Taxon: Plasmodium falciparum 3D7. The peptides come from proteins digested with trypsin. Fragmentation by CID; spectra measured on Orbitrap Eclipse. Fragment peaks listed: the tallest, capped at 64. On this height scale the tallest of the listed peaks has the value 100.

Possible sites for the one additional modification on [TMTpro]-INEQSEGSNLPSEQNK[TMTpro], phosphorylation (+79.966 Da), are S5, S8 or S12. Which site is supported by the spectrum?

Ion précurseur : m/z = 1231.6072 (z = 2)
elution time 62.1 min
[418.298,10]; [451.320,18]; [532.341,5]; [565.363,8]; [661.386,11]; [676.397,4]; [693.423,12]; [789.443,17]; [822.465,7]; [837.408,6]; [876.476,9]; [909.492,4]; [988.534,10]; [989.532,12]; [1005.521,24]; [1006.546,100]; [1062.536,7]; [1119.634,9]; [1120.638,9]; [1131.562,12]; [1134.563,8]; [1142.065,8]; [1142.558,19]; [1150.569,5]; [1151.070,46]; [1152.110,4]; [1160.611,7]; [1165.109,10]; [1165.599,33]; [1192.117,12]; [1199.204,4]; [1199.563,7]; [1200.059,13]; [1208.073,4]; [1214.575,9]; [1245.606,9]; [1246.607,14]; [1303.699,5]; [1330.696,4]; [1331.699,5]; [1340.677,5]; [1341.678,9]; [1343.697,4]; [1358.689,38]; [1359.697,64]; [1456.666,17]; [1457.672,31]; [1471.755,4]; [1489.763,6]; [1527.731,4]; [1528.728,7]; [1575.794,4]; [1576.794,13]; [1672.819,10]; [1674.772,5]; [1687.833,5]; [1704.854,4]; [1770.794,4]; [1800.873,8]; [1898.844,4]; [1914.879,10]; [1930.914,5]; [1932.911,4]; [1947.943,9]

So it is S8: [TMTpro]-INEQSEGS[Phospho]NLPSEQNK[TMTpro]. With the modification on S8 there is a fit to b5 at 876.476, b6 at 1005.521 and b7 at 1062.536; with it on S5 there is not. Placement on S8 fits y6 at 1006.546, y7 at 1119.634 and b10 at 1456.666; placement on S12 does not.

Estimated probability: 0.99
Fragment assignments:
  418.298 b1
  451.320 y1
  532.341 b2
  565.363 y2
  661.386 b3
  676.397 y3-NH3
  693.423 y3
  789.443 b4
  822.465 y4
  876.476 b5
  909.492 y5
  988.534 y6-H2O
  989.532 y6-NH3
  1005.521 b6
  1006.546 y6
  1062.536 b7
  1119.634 y7
  1120.638 y7 M+1
  1131.562 b8-H3PO4
  1245.606 b9-H3PO4
  1246.607 b9-H3PO4 M+1
  1358.689 b10-H3PO4
  1456.666 b10
  1575.794 y12-H3PO4